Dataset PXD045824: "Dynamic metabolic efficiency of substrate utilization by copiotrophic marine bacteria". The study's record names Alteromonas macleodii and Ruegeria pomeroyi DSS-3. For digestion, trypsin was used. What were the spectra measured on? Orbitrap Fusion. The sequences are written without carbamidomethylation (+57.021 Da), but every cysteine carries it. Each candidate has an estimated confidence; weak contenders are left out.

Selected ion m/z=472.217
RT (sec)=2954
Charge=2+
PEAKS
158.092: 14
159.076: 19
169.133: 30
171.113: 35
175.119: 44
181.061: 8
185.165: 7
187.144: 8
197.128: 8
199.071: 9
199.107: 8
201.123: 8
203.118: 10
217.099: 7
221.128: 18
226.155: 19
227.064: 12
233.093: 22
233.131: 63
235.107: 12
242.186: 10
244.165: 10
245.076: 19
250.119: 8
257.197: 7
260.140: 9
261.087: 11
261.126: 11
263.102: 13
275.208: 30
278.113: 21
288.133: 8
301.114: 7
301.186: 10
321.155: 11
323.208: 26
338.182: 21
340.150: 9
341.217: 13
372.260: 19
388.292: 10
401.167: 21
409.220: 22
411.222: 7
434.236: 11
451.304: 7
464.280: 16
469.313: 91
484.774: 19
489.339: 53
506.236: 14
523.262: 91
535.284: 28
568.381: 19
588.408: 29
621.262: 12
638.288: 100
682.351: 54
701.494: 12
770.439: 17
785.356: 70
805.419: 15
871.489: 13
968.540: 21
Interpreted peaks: {"175.119": "y1", "338.182": "y2", "409.220": "y3", "523.262": "y4", "638.288": "y5", "785.356": "y6", "159.076": "b2", "158.092": "y1-NH3", "321.155": "y2-NH3", "506.236": "y4-NH3", "621.262": "y5-NH3", "288.133": "b3-H2O", "301.114": "internal DNA"}
Possible identities:
#1 GTFDNAYR	99%
PTMs: none; Molecular formula: C41H58N12O14; Explained intensity: 31%; Bond coverage: 6 of 7; From protein: Replication protein (repA, Q5LKS5); Location: 411-418; Organism: Ruegeria pomeroyi; Neutral mass: 942.419 Da
Likely also present: AVYNPTSDVPPKK [z=3] - b2 171.113, y2 275.208, y3 372.260, y4 469.313, y5 568.381, y7 770.439, y8 871.489, y9 968.540